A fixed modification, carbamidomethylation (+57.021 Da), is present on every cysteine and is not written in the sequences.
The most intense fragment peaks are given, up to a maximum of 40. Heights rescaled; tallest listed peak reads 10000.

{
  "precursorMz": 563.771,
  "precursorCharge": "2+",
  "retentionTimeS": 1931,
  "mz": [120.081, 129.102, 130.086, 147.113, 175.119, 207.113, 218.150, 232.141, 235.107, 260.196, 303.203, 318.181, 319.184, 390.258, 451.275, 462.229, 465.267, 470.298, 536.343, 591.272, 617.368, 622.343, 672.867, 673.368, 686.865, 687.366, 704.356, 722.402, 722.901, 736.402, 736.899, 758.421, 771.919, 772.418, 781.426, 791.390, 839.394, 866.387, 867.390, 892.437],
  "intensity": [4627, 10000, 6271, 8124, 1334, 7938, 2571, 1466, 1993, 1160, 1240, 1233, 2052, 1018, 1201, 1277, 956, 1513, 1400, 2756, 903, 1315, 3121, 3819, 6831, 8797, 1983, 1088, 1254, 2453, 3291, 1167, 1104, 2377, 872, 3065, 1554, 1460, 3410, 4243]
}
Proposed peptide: SFTSLEEASR
Estimated confidence: 0.99
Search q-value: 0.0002 | Neutral mass: 1125.527 Da | Residues whose order the peaks leave open: S1-F2, E7-S9
Assigned peaks:
* 120.081 = immonium F
* 175.119 = y1
* 207.113 = a2
* 235.107 = b2
* 462.229 = y4
* 591.272 = y5
* 704.356 = y6
* 791.390 = y7
* 892.437 = y8

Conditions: Experimental condition: organism: Metallosphaera javensis; material: whole cells; treatment: none (host monoculture). The digest was prepared with trypsin. Fragmentation was carried out by HCD, with Orbitrap Exploris 480 as the instrument.